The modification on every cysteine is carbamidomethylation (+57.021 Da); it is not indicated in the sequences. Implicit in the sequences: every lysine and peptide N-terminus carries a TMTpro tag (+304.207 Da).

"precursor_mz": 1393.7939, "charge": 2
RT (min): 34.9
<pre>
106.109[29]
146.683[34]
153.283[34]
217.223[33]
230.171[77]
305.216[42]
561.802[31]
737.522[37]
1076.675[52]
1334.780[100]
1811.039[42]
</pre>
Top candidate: KQEELTDEEKEIINR
P(correct): 60%
Neutral mass: 2785.573 Da
Peak annotations:
* 1334.780 = y8
* 1076.675 = y6
* 305.216 = intact tag
* 737.522 = b1

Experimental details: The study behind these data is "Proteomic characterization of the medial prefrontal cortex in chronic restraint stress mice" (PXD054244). In terms of species, the sample is from Mus musculus. Sample details: material: medial prefrontal cortex. Protein cleavage by trypsin. Measured on Orbitrap Fusion Lumos.